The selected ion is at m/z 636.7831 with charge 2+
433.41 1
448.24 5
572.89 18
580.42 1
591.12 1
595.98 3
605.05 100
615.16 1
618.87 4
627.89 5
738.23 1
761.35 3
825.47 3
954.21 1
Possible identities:
- [+229.1629]-DM[+15.9949]AM[+15.9949]DLC[+57.0215]R - 60%
- other - 40%
Explained peaks: y3 at 448.24 | precursor-H2O 2+ at 627.89 | b5 at 825.47

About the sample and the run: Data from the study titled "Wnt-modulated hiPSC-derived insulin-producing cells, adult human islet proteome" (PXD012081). Material from Homo sapiens was analysed. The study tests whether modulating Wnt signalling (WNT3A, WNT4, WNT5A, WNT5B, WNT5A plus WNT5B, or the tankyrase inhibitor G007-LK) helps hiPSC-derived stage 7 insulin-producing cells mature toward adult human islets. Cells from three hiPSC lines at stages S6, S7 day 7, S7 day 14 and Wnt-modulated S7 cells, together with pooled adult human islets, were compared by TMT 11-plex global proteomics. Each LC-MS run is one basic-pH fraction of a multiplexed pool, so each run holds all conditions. Sample conditions: run type: fraction series; material: hiPSC-derived pancreatic endocrine cells and adult pancreatic islets (mixed in TMT pool); extract: basic pH reversed-phase peptide fraction. Digested with trypsin. Recorded with CID fragmentation (instrument: Orbitrap Fusion). Fragment m/z values are accurate only to about 0.5.